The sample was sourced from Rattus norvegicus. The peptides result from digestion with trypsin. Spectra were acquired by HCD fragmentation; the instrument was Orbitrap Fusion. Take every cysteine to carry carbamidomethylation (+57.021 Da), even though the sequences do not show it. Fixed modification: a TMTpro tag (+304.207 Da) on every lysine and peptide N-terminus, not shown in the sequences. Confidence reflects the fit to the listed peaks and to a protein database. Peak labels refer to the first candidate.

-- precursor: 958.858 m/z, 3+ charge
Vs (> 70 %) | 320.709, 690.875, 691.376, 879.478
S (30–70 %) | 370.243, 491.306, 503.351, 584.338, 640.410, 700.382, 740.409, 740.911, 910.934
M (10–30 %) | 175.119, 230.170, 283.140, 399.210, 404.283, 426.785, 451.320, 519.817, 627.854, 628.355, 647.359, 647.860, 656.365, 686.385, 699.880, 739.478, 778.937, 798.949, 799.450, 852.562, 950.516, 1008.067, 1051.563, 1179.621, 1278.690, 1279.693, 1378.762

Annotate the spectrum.
y1 +R at 175.119; y3 +SH at 399.210; y8 at 879.478; y9 +A at 950.516; y10 +T at 1051.563; y11 +Q at 1179.621; y12 +V at 1278.690; b1 +V at 404.283; b2 +V at 503.351; b3 +H at 640.410; b3(2+) at 320.709; b4 +V at 739.478; b4(2+) at 370.243; b5 +L at 852.562; b5(2+) at 426.785; b6(2+) +E at 491.306; b7(2+) +G at 519.817; b8(2+) +E at 584.338; b9(2+) +S at 627.854; b10(2+) +G at 656.365; b11(2+) +S at 699.880; b13(2+) +VV at 798.949; b10-18(2+) at 647.359; b11-18(2+) at 690.875; b12-18(2+) at 740.409; int PGQ at 283.140; b9(2+) isotope at 628.355; b10-18(2+) isotope at 647.860; b11-18(2+) isotope at 691.376; b11(2+) isotope at 700.382; b12-18(2+) isotope at 740.911; b13(2+) isotope at 799.450; y12 isotope at 1279.693

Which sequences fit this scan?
{"VVHVLEGESGSVVVQTAPGQVVSHR": "99%"}

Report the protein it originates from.
Hyaluronan and proteoglycan link protein 4 (Hapln4, A0ABK0LGA2), residues 146 to 170.

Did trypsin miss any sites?
No, none.

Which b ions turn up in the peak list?
b1, b2, b3, b4, b5, b6, b7, b8, b9, b10, b11 and b13.